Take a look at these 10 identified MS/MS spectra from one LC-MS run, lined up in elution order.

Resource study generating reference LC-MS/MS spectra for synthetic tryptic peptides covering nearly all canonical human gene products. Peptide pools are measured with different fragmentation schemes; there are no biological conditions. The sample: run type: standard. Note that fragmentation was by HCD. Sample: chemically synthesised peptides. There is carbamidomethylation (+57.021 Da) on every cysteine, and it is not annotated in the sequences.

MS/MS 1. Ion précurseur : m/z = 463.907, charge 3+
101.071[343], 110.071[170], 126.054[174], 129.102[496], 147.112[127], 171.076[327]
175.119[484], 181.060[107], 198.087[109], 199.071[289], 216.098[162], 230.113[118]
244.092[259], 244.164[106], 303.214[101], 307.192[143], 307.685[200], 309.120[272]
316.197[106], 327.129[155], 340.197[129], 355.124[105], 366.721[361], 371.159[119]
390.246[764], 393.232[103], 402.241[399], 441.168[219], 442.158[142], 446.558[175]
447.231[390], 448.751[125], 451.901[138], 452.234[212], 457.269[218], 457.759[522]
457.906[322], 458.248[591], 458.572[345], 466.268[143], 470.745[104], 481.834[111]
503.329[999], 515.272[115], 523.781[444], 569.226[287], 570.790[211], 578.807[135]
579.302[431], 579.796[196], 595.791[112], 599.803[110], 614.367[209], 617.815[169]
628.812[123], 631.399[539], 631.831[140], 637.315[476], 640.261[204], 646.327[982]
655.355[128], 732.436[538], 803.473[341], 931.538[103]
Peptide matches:
  QSQDQATQISKR | 0.99
Modifications: none | Matched intensity: 56%
Peaks accounted for: [(175.12, "y1"), (303.21, "y2"), (390.25, "y3"), (503.33, "y4"), (316.20, "y5++"), (732.44, "y6"), (366.72, "y6++"), (803.47, "y7"), (402.24, "y7++"), (931.54, "y8"), (466.27, "y8++"), (523.78, "y9++"), (216.10, "b2"), (614.37, "y5-NH3"), (307.19, "y5-H2O++"), (307.69, "y5-NH3++"), (393.23, "y7-H2O++"), (457.27, "y8-H2O++"), (457.76, "y8-NH3++"), (515.27, "y9-NH3++"), (578.81, "y10-H2O++"), (579.30, "y10-NH3++"), (198.09, "b2-H2O"), (199.07, "b2-NH3"), (327.13, "b3-NH3"), (441.17, "b4-H2O"), (442.16, "b4-NH3"), (569.23, "b5-H2O"), (640.26, "b6-H2O"), (101.07, "a1"), (457.91, "prec-H2O+++"), (230.11, "internal TQ"), (244.09, "internal QD")]

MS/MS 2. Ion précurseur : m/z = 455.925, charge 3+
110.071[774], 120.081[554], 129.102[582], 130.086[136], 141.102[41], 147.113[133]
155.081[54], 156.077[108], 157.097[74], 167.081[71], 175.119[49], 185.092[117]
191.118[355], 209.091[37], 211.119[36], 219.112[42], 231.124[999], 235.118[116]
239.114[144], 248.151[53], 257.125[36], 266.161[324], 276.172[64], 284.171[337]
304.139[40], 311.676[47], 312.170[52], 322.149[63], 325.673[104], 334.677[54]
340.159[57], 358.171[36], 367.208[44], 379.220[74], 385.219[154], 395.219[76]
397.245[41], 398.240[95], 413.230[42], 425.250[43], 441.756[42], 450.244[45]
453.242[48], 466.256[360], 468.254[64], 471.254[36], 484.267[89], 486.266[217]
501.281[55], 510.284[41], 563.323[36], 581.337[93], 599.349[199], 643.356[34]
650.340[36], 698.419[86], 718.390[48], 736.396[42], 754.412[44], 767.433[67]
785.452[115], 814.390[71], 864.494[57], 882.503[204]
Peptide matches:
  AFKHPSVLTTHK | 0.99
Modifications: none | Matched intensity: 74%
Peaks accounted for: [(147.11, "y1"), (284.17, "y2"), (385.22, "y3"), (486.27, "y4"), (599.35, "y5"), (698.42, "y6"), (785.45, "y7"), (882.50, "y8"), (441.76, "y8++"), (510.28, "y9++"), (219.11, "b2"), (484.27, "b4"), (334.68, "b6++"), (129.10, "y1-H2O"), (130.09, "y1-NH3"), (266.16, "y2-H2O"), (367.21, "y3-H2O"), (468.25, "y4-H2O"), (581.34, "y5-H2O"), (864.49, "y8-H2O"), (501.28, "y9-H2O++"), (466.26, "b4-H2O"), (650.34, "b6-H2O"), (325.67, "b6-H2O++"), (191.12, "a2"), (157.10, "internal PS-CO"), (167.08, "internal PS-H2O"), (185.09, "internal PS"), (211.12, "internal TH-CO"), (235.12, "internal HP"), (239.11, "internal TH"), (276.17, "internal FK"), (304.14, "internal HPS-H2O"), (322.15, "internal HPS"), (340.16, "internal TTH"), (397.25, "internal PSVL"), (413.23, "internal FKH"), (450.24, "internal KHPS"), (453.24, "internal LTTH"), (110.07, "immonium H"), (120.08, "immonium F")]

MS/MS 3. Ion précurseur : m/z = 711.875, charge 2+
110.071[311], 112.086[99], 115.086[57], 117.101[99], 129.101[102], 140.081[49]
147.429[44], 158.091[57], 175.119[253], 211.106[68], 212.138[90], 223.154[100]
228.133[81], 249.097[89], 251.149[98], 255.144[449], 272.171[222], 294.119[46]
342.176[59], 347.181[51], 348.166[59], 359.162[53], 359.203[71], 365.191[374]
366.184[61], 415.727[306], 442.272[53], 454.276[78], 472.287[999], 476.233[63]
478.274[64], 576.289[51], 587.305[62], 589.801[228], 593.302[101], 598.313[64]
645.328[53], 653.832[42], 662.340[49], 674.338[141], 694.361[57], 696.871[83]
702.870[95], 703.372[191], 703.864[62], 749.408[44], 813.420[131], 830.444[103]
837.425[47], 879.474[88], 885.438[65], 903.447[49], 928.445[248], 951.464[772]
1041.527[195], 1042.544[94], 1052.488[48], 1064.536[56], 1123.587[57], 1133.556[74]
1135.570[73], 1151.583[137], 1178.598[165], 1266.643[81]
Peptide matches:
  VQHIDRSDLSPR | 0.99
Modifications: none | Matched intensity: 82%
Peaks accounted for: [(175.12, "y1"), (272.17, "y2"), (359.20, "y3"), (472.29, "y4"), (587.31, "y5"), (674.34, "y6"), (830.44, "y7"), (415.73, "y7++"), (598.31, "y10++"), (662.34, "y11++"), (228.13, "b2"), (365.19, "b3"), (478.27, "b4"), (593.30, "b5"), (749.41, "b6"), (951.46, "b8"), (476.23, "b8++"), (1064.54, "b9"), (1151.58, "b10"), (576.29, "b10++"), (158.09, "y1-NH3"), (255.14, "y2-NH3"), (342.18, "y3-NH3"), (454.28, "y4-H2O"), (813.42, "y7-NH3"), (928.45, "y8-NH3"), (1041.53, "y9-NH3"), (1178.60, "y10-NH3"), (589.80, "y10-NH3++"), (653.83, "y11-NH3++"), (211.11, "b2-NH3"), (347.18, "b3-H2O"), (348.17, "b3-NH3"), (1133.56, "b10-H2O"), (1123.59, "a10"), (702.87, "prec-H2O++"), (703.37, "prec-NH3++"), (223.15, "internal HI-CO"), (251.15, "internal HI"), (110.07, "immonium H"), (112.09, "immonium R-NH3")]

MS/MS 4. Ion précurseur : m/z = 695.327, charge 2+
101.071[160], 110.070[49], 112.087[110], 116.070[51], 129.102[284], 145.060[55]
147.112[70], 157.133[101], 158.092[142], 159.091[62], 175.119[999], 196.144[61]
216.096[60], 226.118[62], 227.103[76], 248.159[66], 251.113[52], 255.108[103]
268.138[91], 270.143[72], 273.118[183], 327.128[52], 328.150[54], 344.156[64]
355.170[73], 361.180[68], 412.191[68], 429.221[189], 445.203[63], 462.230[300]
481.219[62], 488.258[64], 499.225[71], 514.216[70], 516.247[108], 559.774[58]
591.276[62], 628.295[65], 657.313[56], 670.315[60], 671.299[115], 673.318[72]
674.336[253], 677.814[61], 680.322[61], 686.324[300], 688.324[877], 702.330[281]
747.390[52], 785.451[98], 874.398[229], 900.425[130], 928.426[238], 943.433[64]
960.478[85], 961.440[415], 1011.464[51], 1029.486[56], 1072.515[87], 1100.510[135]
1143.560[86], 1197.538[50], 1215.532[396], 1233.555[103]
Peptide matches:
  GSQRSWPETADR | 0.99
Modifications: none | Matched intensity: 79%
Peaks accounted for: [(175.12, "y1"), (361.18, "y3"), (462.23, "y4"), (591.28, "y5"), (688.32, "y6"), (874.40, "y7"), (961.44, "y8"), (481.22, "y8++"), (145.06, "b2"), (273.12, "b3"), (429.22, "b4"), (516.25, "b5"), (702.33, "b6"), (928.43, "b8"), (1029.49, "b9"), (1100.51, "b10"), (1215.53, "b11"), (158.09, "y1-NH3"), (344.16, "y3-NH3"), (445.20, "y4-NH3"), (670.32, "y6-H2O"), (671.30, "y6-NH3"), (943.43, "y8-H2O"), (255.11, "b3-H2O"), (412.19, "b4-NH3"), (499.23, "b5-NH3"), (1011.46, "b9-H2O"), (1197.54, "b11-H2O"), (488.26, "a5"), (674.34, "a6"), (900.43, "a8"), (1072.52, "a10"), (686.32, "prec-H2O++"), (216.10, "internal SQ"), (227.10, "internal PE"), (328.15, "internal PET"), (514.22, "internal PETAD"), (101.07, "immonium Q"), (112.09, "immonium R-NH3"), (159.09, "immonium W")]

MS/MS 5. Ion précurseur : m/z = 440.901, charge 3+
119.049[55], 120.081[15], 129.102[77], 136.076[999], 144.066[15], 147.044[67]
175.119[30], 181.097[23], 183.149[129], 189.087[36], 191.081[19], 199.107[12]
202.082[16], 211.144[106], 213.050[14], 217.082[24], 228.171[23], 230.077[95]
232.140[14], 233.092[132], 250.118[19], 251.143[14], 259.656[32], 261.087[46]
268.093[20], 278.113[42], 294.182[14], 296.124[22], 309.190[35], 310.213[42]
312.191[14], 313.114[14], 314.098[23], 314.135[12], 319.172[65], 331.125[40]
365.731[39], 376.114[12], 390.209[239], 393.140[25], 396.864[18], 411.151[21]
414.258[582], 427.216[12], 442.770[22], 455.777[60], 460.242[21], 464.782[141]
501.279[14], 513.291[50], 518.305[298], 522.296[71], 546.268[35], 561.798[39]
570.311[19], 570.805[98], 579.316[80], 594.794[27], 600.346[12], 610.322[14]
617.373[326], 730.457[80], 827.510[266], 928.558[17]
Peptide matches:
  YNDTPIVKASGR | 0.99
Modifications: none | Matched intensity: 87%
Peaks accounted for: [(175.12, "y1"), (232.14, "y2"), (319.17, "y3"), (390.21, "y4"), (518.31, "y5"), (259.66, "y5++"), (617.37, "y6"), (309.19, "y6++"), (730.46, "y7"), (365.73, "y7++"), (827.51, "y8"), (414.26, "y8++"), (928.56, "y9"), (464.78, "y9++"), (522.30, "y10++"), (579.32, "y11++"), (278.11, "b2"), (393.14, "b3"), (501.28, "y5-NH3"), (251.14, "y5-NH3++"), (600.35, "y6-NH3"), (455.78, "y9-H2O++"), (513.29, "y10-H2O++"), (570.31, "y11-H2O++"), (570.81, "y11-NH3++"), (261.09, "b2-NH3"), (376.11, "b3-NH3"), (250.12, "a2"), (181.10, "internal TP-H2O"), (183.15, "internal PI-CO"), (189.09, "internal DT-CO"), (199.11, "internal TP"), (202.08, "internal ND-CO"), (211.14, "internal PI"), (217.08, "internal DT"), (228.17, "internal VK"), (230.08, "internal ND"), (294.18, "internal TPI-H2O"), (296.12, "internal DTP-H2O"), (310.21, "internal PIV"), (312.19, "internal TPI"), (313.11, "internal NDT-H2O"), (314.14, "internal DTP"), (331.13, "internal NDT"), (427.22, "internal DTPI"), (136.08, "immonium Y")]

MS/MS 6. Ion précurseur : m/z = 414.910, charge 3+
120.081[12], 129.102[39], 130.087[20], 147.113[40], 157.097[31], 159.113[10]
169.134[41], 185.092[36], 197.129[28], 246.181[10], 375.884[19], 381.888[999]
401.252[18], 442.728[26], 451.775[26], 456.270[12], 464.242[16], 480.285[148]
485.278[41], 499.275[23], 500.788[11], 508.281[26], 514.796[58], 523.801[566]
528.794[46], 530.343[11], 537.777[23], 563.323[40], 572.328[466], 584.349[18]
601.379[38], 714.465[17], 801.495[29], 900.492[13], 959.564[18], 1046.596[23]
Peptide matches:
  VPSGTSLARNLK | 0.99
Modifications: none | Matched intensity: 90%
Peaks accounted for: [(147.11, "y1"), (530.34, "y4"), (601.38, "y5"), (714.47, "y6"), (801.50, "y7"), (401.25, "y7++"), (451.78, "y8++"), (959.56, "y9"), (480.29, "y9++"), (1046.60, "y10"), (523.80, "y10++"), (572.33, "y11++"), (381.89, "y11+++"), (197.13, "b2"), (129.10, "y1-H2O"), (130.09, "y1-NH3"), (584.35, "y5-NH3"), (514.80, "y10-H2O++"), (563.32, "y11-H2O++"), (169.13, "a2"), (157.10, "internal PS-CO"), (185.09, "internal PS")]

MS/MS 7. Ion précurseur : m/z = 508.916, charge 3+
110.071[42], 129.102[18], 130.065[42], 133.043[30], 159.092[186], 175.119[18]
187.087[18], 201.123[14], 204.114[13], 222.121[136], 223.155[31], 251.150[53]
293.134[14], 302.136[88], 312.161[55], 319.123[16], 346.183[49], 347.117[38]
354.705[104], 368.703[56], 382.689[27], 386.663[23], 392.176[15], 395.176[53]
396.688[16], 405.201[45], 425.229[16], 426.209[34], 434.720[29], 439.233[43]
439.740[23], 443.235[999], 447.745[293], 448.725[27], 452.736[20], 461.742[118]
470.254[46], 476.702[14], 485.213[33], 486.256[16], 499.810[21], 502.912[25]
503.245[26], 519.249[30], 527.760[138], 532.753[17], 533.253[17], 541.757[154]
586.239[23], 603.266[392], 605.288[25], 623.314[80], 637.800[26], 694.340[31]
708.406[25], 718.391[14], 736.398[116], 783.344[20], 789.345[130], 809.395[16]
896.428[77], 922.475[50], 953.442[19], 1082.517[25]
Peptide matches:
  HLKEDIWCPGNR | 0.99
Modifications: only the fixed ones | Matched intensity: 73%
Peaks accounted for: [(175.12, "y1"), (346.18, "y3"), (443.24, "y4"), (222.12, "y4++"), (603.27, "y5"), (302.14, "y5++"), (789.35, "y6"), (395.18, "y6++"), (637.80, "y10++"), (694.34, "y11++"), (251.15, "b2"), (623.31, "b5"), (312.16, "b5++"), (736.40, "b6"), (368.70, "b6++"), (922.48, "b7"), (461.74, "b7++"), (1082.52, "b8"), (541.76, "b8++"), (426.21, "y4-NH3"), (586.24, "y5-NH3"), (386.66, "y6-NH3++"), (718.39, "b6-H2O"), (452.74, "b7-H2O++"), (532.75, "b8-H2O++"), (223.16, "a2"), (708.41, "a6"), (502.91, "prec-H2O+++"), (503.25, "prec-NH3+++"), (319.12, "internal WC-CO"), (347.12, "internal WC"), (486.26, "internal LKED"), (110.07, "immonium H"), (133.04, "immonium C(cam)"), (159.09, "immonium W"), (533.25, "b8-H2O++ iso1")]

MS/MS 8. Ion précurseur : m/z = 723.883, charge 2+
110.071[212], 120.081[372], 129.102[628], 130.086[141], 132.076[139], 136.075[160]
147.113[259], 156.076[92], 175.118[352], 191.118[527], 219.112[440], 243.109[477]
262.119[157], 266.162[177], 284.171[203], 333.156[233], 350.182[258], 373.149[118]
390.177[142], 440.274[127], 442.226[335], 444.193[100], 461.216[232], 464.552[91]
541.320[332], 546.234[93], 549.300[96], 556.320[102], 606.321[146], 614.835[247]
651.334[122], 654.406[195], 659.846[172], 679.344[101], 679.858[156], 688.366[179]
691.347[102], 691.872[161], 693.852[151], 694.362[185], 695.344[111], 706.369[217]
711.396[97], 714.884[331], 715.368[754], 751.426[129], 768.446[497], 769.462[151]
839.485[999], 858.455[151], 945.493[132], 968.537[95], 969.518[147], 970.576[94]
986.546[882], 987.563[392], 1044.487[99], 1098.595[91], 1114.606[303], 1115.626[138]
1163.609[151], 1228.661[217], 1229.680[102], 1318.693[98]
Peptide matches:
  AFNQFANLTRHK | 0.99
Modifications: none | Matched intensity: 69%
Peaks accounted for: [(147.11, "y1"), (284.17, "y2"), (440.27, "y3"), (541.32, "y4"), (654.41, "y5"), (768.45, "y6"), (839.49, "y7"), (986.55, "y8"), (1114.61, "y9"), (1228.66, "y10"), (614.84, "y10++"), (688.37, "y11++"), (219.11, "b2"), (333.16, "b3"), (461.22, "b4"), (1163.61, "b10"), (129.10, "y1-H2O"), (130.09, "y1-NH3"), (266.16, "y2-H2O"), (751.43, "y6-NH3"), (968.54, "y8-H2O"), (969.52, "y8-NH3"), (549.30, "y9-NH3++"), (606.32, "y10-NH3++"), (679.86, "y11-NH3++"), (444.19, "b4-NH3"), (191.12, "a2"), (714.88, "prec-H2O++"), (715.37, "prec-NH3++"), (243.11, "internal NQ"), (262.12, "internal FN"), (390.18, "internal FNQ"), (110.07, "immonium H"), (120.08, "immonium F")]

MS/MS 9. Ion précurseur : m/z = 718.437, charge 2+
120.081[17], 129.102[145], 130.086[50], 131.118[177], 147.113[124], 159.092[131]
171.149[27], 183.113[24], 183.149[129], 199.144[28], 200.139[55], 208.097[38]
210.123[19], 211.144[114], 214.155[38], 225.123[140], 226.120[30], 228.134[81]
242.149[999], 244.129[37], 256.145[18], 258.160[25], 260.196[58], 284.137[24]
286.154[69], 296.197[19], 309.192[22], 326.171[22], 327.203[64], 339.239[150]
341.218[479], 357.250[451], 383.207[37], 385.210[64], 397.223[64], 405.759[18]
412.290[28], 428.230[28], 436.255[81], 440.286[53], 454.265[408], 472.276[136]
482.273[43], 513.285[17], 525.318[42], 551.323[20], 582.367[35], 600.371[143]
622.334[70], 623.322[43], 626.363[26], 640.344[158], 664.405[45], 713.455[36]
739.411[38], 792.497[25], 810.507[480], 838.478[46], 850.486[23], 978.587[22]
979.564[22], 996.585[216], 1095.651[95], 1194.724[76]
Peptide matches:
  IQVVWPIKDPLK | 0.99
Modifications: none | Matched intensity: 85%
Peaks accounted for: [(147.11, "y1"), (260.20, "y2"), (357.25, "y3"), (472.28, "y4"), (600.37, "y5"), (713.46, "y6"), (810.51, "y7"), (405.76, "y7++"), (996.59, "y8"), (1095.65, "y9"), (1194.72, "y10"), (242.15, "b2"), (341.22, "b3"), (440.29, "b4"), (626.36, "b5"), (129.10, "y1-H2O"), (130.09, "y1-NH3"), (339.24, "y3-H2O"), (454.27, "y4-H2O"), (792.50, "y7-H2O"), (979.56, "y8-NH3"), (225.12, "b2-NH3"), (214.16, "a2"), (412.29, "a4"), (171.15, "internal VV-CO"), (183.15, "internal PI-CO"), (199.14, "internal VV"), (200.14, "internal QV-CO"), (211.14, "internal PI"), (228.13, "internal QV"), (244.13, "internal KD"), (256.15, "internal WP-CO"), (258.16, "internal VW-CO"), (284.14, "internal WP"), (286.15, "internal VW"), (326.17, "internal DPL"), (327.20, "internal QVV"), (383.21, "internal VWP"), (397.22, "internal WPI"), (482.27, "internal VVWP"), (513.29, "internal QVVW"), (525.32, "internal WPIK"), (664.41, "internal PIKDPL"), (159.09, "immonium W")]

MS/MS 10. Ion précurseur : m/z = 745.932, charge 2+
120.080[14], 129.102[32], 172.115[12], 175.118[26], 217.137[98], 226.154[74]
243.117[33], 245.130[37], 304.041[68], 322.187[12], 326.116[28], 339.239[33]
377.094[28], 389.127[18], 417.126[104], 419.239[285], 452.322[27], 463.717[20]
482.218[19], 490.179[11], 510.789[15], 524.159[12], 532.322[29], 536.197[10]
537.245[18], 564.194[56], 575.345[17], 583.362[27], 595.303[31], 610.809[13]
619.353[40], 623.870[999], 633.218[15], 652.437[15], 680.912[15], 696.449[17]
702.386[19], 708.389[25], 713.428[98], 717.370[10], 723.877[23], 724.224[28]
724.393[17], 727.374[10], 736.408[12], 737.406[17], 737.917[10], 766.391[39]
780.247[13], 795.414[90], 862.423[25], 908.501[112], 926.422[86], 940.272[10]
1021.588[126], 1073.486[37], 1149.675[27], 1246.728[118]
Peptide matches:
  MIPKLLSLLCFR | 0.99
Modifications: only the fixed ones | Matched intensity: 60%
Peaks accounted for: [(175.12, "y1"), (322.19, "y2"), (482.22, "y3"), (595.30, "y4"), (708.39, "y5"), (795.41, "y6"), (908.50, "y7"), (1021.59, "y8"), (1149.68, "y9"), (575.35, "y9++"), (1246.73, "y10"), (623.87, "y10++"), (245.13, "b2"), (583.36, "b5"), (696.45, "b6"), (217.14, "a2"), (737.41, "prec-NH3++"), (226.15, "internal PK"), (339.24, "internal IPK"), (452.32, "internal IPKL"), (652.44, "internal PKLLSL"), (120.08, "immonium F")]